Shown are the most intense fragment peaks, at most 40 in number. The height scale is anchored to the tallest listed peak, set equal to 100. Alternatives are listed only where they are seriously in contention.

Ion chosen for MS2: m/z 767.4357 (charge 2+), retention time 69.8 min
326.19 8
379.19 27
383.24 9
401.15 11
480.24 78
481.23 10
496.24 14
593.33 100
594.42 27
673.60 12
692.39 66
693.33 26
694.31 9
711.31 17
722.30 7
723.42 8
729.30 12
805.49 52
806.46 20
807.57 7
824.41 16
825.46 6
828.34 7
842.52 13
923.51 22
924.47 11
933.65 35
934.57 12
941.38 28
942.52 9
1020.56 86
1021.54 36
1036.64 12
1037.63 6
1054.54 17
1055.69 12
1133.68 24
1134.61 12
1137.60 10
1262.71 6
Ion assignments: 379.19 (y3 +FGR) | 480.24 (y4 +T) | 593.33 (y5 +L) | 692.39 (y6 +V) | 805.49 (y7 +L) | 933.65 (y8 +Q) | 1020.56 (y9 +S) | 1133.68 (y10 +L) | 1262.71 (y11 +E) | 401.15 (b4) | 729.30 (b7 +LSQ) | 842.52 (b8 +L) | 941.38 (b9 +V) | 1054.54 (b10 +L) | 673.60 (y12-H2O 2+) | 383.24 (b4-H2O) | 496.24 (b5-H2O) | 711.31 (b7-H2O) | 824.41 (b8-H2O) | 923.51 (b9-H2O) | 1036.64 (b10-H2O) | 1137.60 (b11-H2O) | 481.23 (y4 M+1) | 594.42 (y5 M+1) | 693.33 (y6 M+1) | 806.46 (y7 M+1) | 934.57 (y8 M+1) | 942.52 (b9 M+1) | 1021.54 (y9 M+1) | 1055.69 (b10 M+1) | 1134.61 (y10 M+1)
Best hit: IGTELSQLVLTFGR (99%)
Modified residues: none; Calculated monoisotopic mass: 1532.8562 Da; Order not fixed by the main ion series: I1-T3, F12-R14

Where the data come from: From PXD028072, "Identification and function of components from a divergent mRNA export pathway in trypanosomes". The sample was obtained from Trypanosoma cruzi Dm28c. Enzyme: trypsin. For these measurements the instrument was LTQ Orbitrap XL ETD. Fragments were measured at unit resolution, so match them within 0.5 m/z.